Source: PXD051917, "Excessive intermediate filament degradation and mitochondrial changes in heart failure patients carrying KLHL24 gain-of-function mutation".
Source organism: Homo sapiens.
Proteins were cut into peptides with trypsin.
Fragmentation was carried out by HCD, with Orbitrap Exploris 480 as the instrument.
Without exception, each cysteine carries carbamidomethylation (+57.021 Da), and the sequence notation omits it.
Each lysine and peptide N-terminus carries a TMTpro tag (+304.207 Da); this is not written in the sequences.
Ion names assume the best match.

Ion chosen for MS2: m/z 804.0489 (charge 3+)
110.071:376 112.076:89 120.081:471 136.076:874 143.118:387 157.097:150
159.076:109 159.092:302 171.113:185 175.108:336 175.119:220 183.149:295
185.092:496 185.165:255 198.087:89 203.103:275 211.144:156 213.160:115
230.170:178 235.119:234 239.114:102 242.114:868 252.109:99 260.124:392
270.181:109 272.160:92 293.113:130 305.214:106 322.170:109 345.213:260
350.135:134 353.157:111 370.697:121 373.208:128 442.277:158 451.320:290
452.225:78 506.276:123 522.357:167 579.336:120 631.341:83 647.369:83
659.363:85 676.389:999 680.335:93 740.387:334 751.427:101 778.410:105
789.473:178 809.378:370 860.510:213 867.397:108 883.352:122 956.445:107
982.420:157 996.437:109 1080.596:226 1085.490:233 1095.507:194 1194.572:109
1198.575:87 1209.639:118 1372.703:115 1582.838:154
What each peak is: 120.081 -> immonium F; 159.092 -> immonium W; 305.214 -> intact tag; 451.320 -> y1; 522.357 -> y2; 676.389 -> y4-H2O; 680.335 -> b4; 751.427 -> y5; 809.378 -> b5; 956.445 -> b6; 1085.490 -> b7; 1198.575 -> b8
Peptide: GTGCEFELWDCGGDAK (99%)
Modified residues: only the fixed ones; Formula: C91[13C]14H158N22[15N]4O34S2; Precursor mass error: +0.9 ppm; Share of listed intensity explained: 24%; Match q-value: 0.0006; From protein: Intraflagellar transport protein 22 homolog (IFT22, Q9H7X7); Protein positions: 54-69